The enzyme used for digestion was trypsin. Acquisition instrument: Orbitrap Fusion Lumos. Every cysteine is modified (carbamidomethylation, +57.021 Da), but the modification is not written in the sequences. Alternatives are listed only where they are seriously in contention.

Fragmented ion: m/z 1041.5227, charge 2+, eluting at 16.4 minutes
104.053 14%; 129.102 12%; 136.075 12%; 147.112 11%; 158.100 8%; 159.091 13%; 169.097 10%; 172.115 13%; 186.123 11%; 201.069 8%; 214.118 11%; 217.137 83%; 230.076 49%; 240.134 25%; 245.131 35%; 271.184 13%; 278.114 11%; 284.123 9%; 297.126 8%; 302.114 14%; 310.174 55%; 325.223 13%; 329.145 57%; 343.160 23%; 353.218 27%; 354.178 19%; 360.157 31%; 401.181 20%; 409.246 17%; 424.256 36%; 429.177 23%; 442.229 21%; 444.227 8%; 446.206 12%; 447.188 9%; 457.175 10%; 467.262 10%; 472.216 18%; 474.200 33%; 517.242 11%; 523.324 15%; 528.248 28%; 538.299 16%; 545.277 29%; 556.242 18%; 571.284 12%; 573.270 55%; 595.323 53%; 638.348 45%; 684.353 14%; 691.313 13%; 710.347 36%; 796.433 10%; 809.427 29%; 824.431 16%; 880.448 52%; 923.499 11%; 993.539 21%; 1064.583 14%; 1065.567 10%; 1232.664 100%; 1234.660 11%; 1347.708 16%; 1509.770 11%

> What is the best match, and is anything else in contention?
MIDNVYNPAAIAVDWVYK (0.99)

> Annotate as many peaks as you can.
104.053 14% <imm(M)>; 129.102 12% <y1-H2O>; 136.075 12% <imm(Y)>; 147.112 11% <y1>; 158.100 8% <none>; 159.091 13% <imm(W)>; 169.097 10% <internal PA>; 172.115 13% <none>; 186.123 11% <internal NV-CO>; 201.069 8% <none>; 214.118 11% <internal NV>; 217.137 83% <a2>; 230.076 49% <internal DN>; 240.134 25% <internal PAA>; 245.131 35% <b2>; 271.184 13% <none>; 278.114 11% <internal YN>; 284.123 9% <none>; 297.126 8% <none>; 302.114 14% <internal DW>; 310.174 55% <y2>; 325.223 13% <none>; 329.145 57% <internal DNV>; 343.160 23% <internal IDN>; 353.218 27% <internal PAAI>; 354.178 19% <internal NPAA>; 360.157 31% <b3>; 401.181 20% <internal VDW>; 409.246 17% <y3>; 424.256 36% <internal PAAIA>; 429.177 23% <none>; 442.229 21% <internal IDNV>; 444.227 8% <none>; 446.206 12% <a4>; 447.188 9% <none>; 457.175 10% <b4-NH3>; 467.262 10% <none>; 472.216 18% <internal AVDW>; 474.200 33% <b4>; 517.242 11% <none>; 523.324 15% <internal PAAIAV>; 528.248 28% <none>; 538.299 16% <none>; 545.277 29% <a5>; 556.242 18% <b5-NH3>; 571.284 12% <none>; 573.270 55% <b5>; 595.323 53% <y4>; 638.348 45% <none>; 684.353 14% <none>; 691.313 13% <none>; 710.347 36% <y5>; 796.433 10% <none>; 809.427 29% <y6>; 824.431 16% <none>; 880.448 52% <y7>; 923.499 11% <none>; 993.539 21% <y8>; 1064.583 14% <y9>; 1065.567 10% <none>; 1232.664 100% <y11>; 1234.660 11% <none>; 1347.708 16% <none>; 1509.770 11% <y13>

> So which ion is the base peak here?
m/z 1232.664 is assigned as y11, that is, the last 11 residues (PAAIAVDWVYK), charge 1+.

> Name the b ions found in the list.
b2, b3, b4 and b5.

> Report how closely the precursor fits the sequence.
With a calculated m/z of 1041.5219, the error comes to +0.8 ppm.

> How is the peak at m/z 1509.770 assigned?
m/z 1509.770: y13, the last 13 residues (YNPAAIAVDWVYK), charge 1+.